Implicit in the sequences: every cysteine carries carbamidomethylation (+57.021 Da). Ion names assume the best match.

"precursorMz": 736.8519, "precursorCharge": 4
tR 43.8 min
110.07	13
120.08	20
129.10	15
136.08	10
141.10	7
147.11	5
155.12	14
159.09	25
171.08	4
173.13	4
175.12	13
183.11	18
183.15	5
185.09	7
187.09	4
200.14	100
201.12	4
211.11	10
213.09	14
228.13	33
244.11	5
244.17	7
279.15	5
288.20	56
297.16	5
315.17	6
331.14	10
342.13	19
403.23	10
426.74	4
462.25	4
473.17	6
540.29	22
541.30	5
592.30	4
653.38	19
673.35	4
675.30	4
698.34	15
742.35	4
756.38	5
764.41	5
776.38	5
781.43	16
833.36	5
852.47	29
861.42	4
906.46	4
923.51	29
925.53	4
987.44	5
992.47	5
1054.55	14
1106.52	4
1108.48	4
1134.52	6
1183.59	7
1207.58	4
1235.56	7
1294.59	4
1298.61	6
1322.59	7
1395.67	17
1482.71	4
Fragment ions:
175.12: y1 +R
288.20: y2 +L
403.23: y3 +D
540.29: y4 +H
653.38: y5 +L
781.43: y6 +Q
852.47: y7 +A
426.74: y7++
923.51: y8 +A
462.25: y8++
1054.55: y9 +M
1183.59: y10 +E
592.30: y10++
1298.61: y11 +D
1395.67: y12 +P
698.34: y12++
1482.71: y13 +S
228.13: b2 +NL
315.17: b3 +S
764.41: y6-NH3
211.11: b2-NH3
297.16: b3-H2O
200.14: a2
173.13: LS-CO internal
183.11: LS-H2O internal
185.09: SP internal
201.12: LS internal
213.09: PD internal
244.11: GW internal
331.14: SGW internal
342.13: PDE internal
473.17: PDEM internal
110.07: Imm-H
120.08: Imm-F
159.09: Imm-W
Top candidate: NLSGWMGRTGPGFTSPDEMAAQLHDLR (99%)
Molecular formula: C126H194N38O40S2 | Calculated monoisotopic mass: 2943.3756 Da

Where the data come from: The sample: run type: standard. Fragmented using HCD. The sample consists of synthetic peptides.